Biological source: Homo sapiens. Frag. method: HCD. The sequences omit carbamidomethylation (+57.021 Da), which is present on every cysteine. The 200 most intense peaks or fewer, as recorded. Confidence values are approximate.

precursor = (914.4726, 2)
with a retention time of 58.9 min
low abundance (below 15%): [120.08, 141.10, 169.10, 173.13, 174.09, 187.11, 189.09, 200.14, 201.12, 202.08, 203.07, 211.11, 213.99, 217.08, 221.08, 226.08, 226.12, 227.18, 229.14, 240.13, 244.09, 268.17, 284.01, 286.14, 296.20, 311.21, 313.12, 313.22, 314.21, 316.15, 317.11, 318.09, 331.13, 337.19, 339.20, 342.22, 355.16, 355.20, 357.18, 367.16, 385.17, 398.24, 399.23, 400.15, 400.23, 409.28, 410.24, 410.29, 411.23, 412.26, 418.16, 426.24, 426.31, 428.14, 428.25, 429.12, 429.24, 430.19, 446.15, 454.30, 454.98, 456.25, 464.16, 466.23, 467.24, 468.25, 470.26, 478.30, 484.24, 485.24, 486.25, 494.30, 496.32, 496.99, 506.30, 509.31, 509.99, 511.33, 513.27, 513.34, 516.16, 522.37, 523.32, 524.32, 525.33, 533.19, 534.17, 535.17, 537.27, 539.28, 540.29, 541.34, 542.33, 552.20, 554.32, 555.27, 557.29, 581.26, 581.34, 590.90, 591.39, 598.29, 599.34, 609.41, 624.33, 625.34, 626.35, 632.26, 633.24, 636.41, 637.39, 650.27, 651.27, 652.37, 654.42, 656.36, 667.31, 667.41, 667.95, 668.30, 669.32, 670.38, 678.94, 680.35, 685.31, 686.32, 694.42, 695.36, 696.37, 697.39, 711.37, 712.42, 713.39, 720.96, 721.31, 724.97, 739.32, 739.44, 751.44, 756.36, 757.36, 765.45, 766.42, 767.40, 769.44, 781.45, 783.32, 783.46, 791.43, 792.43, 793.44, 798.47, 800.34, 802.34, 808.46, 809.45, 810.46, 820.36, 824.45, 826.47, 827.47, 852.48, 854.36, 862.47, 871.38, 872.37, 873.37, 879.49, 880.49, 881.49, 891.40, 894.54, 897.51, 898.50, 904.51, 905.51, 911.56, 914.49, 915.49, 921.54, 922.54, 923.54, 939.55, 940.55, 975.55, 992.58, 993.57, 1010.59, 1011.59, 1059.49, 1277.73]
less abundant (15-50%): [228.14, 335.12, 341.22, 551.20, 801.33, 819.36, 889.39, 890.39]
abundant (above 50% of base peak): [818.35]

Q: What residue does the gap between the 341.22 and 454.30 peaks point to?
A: Measured gap 113.08 versus residue mass 113.08: a match to leucine or isoleucine (L/I).

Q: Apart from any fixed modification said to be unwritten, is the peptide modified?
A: No modifications to list.

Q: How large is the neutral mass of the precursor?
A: With 1.00728 as the proton mass, (m/z − 1.00728) × 2 = 1826.931 Da.

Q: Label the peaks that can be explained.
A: y2+ at 221.08; y3+ at 335.12; y4+ at 464.16; y5+ at 551.20; y6+ at 650.27; y7+ at 721.31; y8+ at 818.35; y9+ at 889.39; y11+ at 1059.49; b2+ at 228.14; b3+ at 341.22; b4+ at 454.30; b5+ at 541.34; b6+ at 654.42; b7+ at 769.44; b8+ at 826.47; b9+ at 939.55; b10+ at 1010.59; y2-H2O+ at 203.07; y3-H2O+ at 317.11; y3-NH3+ at 318.09; y4-H2O+ at 446.15; y5-H2O+ at 533.19; y5-NH3+ at 534.17; y6-H2O+ at 632.26; y6-NH3+ at 633.24; y8-H2O+ at 800.34; y8-NH3+ at 801.33; y9-H2O+ at 871.38; y9-NH3+ at 872.37; b2-NH3+ at 211.11; b5-H2O+ at 523.32; b6-H2O+ at 636.41; b6-NH3+ at 637.39; b7-H2O+ at 751.44; b8-H2O+ at 808.46; b8-NH3+ at 809.45; b9-H2O+ at 921.54; b9-NH3+ at 922.54; b10-H2O+ at 992.58; b10-NH3+ at 993.57; a2+ at 200.14; a3+ at 313.22; a4+ at 426.31; a5+ at 513.34; a8+ at 798.47; a9+ at 911.56; int(AP-CO) at 141.10; int(AP) at 169.10; int(LS-CO) at 173.13; int(NS-CO) at 174.09; int(VS) at 187.11; int(SE-CO) at 189.09; int(LS) at 201.12; int(NS) at 202.08; int(SE) at 217.08; int(EN-H2O) at 226.08; int(IL) at 227.18; int(APA) at 240.13; int(EN) at 244.09; int(PAV) at 268.17; int(LDG) at 286.14; int(ILS-H2O) at 296.20; int(ILS) at 314.21; int(SLD) at 316.15; int(SEN) at 331.13; int(GLAP) at 339.20; int(PAVS) at 355.20; int(DGLA) at 357.18; int(LDGL) at 399.23; int(SENS) at 418.16; int(NILS) at 428.25; int(VSEN) at 430.19; int(PAVSE) at 484.24; int(PAVSEN) at 598.29; b2+ isotope at 229.14; b3+ isotope at 342.22; int(PAVSE) isotope at 485.24; y5-NH3+ isotope at 535.17; y5+ isotope at 552.20; y6+ isotope at 651.27; y8-NH3+ isotope at 802.34; b8-NH3+ isotope at 810.46; y8+ isotope at 819.36; y8+ 2nd isotope at 820.36; b8+ isotope at 827.47; y9-NH3+ isotope at 873.37; y9+ isotope at 890.39; y9+ 2nd isotope at 891.40; b9-NH3+ isotope at 923.54; b9+ isotope at 940.55; b10+ isotope at 1011.59

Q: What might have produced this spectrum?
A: {"INILSLDGLAPAVSENSD": "secure"}

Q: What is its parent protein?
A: Uncharacterized protein C19orf44 (C19orf44, Q9H6X5), residues 362 to 379.

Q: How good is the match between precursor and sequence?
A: +2.4 ppm, based on a calculated m/z of 914.4704.